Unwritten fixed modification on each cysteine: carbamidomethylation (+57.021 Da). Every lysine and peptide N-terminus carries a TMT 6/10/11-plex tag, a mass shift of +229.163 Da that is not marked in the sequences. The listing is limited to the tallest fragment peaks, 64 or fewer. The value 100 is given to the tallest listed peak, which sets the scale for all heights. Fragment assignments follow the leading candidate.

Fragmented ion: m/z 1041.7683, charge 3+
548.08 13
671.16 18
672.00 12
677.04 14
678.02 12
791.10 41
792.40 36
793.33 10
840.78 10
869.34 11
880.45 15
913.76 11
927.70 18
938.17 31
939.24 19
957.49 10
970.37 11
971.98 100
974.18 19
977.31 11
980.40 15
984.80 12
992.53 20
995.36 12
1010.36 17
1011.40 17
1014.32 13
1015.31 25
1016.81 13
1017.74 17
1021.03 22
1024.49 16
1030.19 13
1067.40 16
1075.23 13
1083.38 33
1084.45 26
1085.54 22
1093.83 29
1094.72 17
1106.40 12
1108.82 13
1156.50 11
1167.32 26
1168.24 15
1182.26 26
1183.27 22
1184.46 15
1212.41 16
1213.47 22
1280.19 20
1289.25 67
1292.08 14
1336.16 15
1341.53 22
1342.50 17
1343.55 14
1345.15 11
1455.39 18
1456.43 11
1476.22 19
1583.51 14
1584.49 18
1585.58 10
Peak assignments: 548.08 [y4] | 677.04 [y5] | 791.10 [y6] | 938.17 [y7] | 1067.40 [y8] | 1182.26 [y9] | 1021.03 [y16++] | 869.34 [b5] | 970.37 [b6] | 1083.38 [b7] | 1212.41 [b8] | 1341.53 [b9] | 1583.51 [b11] | 792.40 [b11++] | 1093.83 [b16++] | 1167.32 [b17++] | 840.78 [b12-H2O++] | 939.24 [y7 13C] | 1084.45 [b7 13C] | 1183.27 [y9 13C] | 1342.50 [b9 13C]
Leading candidate: TYEDMTLEELEDNEDEFNEEDER
Match confidence: 99%
Modifications: only the fixed ones | Chemical formula: C126[13C]4H192N29[15N]O57S | Error: -1.3 ppm | Bonds covered: 12 of 22 | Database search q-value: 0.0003 | Protein: Phosducin-like protein 3 (PDCL3, A0A4X1W2U7) | Organism: Sus scrofa | Stretches of unproven order: T1-M5, L10-E11, D12-E14, E20-R23

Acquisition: Organism: Sus scrofa domesticus. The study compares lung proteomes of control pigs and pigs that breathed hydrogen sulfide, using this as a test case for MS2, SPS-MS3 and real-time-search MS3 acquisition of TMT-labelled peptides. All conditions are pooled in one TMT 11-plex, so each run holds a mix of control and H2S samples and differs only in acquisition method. Conditions of this sample: material: lung tissue; tmt mix: control and hydrogen sulfide inhalation lung samples; fraction: fraction 4. Enzyme: trypsin. Spectra were acquired by CID fragmentation; the instrument was Orbitrap Fusion Lumos. The fragment scans are low resolution (about ±0.5 m/z).